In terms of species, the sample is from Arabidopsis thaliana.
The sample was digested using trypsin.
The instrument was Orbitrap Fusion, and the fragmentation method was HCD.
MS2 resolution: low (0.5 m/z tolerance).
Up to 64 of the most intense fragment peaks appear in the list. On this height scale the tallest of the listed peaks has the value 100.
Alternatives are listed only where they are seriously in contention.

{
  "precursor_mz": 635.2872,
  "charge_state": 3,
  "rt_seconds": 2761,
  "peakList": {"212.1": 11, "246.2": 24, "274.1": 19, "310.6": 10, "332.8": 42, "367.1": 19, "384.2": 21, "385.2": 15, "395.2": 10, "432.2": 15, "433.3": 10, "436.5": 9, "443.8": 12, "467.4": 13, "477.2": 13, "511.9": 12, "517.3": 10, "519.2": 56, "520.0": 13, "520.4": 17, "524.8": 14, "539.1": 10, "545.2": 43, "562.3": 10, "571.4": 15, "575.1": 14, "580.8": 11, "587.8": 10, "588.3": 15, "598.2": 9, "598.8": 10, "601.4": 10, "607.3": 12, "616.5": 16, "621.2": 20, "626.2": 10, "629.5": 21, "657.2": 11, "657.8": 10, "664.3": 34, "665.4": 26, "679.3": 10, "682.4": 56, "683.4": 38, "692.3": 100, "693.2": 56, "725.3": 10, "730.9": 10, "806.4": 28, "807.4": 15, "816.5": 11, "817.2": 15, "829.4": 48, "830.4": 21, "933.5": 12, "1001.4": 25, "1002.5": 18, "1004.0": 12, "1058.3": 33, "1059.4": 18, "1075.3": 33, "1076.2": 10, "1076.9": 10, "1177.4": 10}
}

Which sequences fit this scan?
  SGDREFPNGDFYSGEVK [0.99]

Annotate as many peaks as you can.
246.2  y2
432.2  y4
519.2  y5
682.4  y6
829.4  y7
1001.4  y9
545.2  b5
692.3  b6
395.2  b7++
1075.3  b10
664.3  y6-H2O or a6
629.5  precursor-H2O+++
830.4  y7 13C
1002.5  y9 13C
1076.2  b10 13C

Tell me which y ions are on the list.
y2, y4, y5, y6, y7 and y9.

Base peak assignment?
Assignment for m/z 692.3: b6, i.e. the first 6 residues (SGDREF), charge 1+.

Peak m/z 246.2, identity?
Ion: y2. m/z: 246.2. Corresponds to the last 2 residues (VK), charge 1+.